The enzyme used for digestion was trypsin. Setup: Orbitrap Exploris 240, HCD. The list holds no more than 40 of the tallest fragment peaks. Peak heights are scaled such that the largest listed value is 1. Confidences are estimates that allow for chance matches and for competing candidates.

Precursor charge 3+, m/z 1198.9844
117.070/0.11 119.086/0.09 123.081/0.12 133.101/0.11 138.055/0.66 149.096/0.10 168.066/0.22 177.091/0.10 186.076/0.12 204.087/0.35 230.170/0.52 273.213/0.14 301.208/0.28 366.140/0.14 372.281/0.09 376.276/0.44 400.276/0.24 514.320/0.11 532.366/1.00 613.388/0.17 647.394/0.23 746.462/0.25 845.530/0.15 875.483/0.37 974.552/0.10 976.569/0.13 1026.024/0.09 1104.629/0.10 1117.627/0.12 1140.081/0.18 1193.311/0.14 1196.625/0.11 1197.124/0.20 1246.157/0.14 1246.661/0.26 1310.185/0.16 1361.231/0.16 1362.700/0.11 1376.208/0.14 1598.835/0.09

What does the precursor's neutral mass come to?
The calculation (m/z − 1.00728) × 3 returns 3593.931 Da.

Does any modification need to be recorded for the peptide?
Yes, the following: a TMT 6/10/11-plex tag on the N-terminus and a TMT 6/10/11-plex tag on K30.

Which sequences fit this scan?
(tmt)-AVGGVFDVSNADRLGFSEVELVQMVVDGVK(tmt)
How sure: secure, 99%

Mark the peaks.
376.276 [y1+], 532.366 [y3+], 647.394 [y4+], 746.462 [y5+], 845.530 [y6+], 976.569 [y7+], 1104.629 [y8+], 1117.627 [y18++], 301.208 [b1+], 400.276 [b2+], 514.320 [b4+], 613.388 [b5+], 875.483 [b7+], 974.552 [b8+], 1246.661 [b11+], 1026.024 [b18++], 1140.081 [b20++], 1196.625 [b21++], 1246.157 [b22++], 1310.185 [b23++], 273.213 [a1+], 372.281 [a2+], 1193.311 [precursor-NH3+++], 230.170 [cleaved tag], 1197.124 [b21++ isotope]

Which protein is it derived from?
Creatine kinase B-type (Ckb, Q04447), residues 329 to 358.

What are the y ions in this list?
y1, y3, y4, y5, y6, y7, y8 and y18.

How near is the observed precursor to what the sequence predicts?
The m/z should be 1198.9796 in theory, so the error is +4.0 ppm.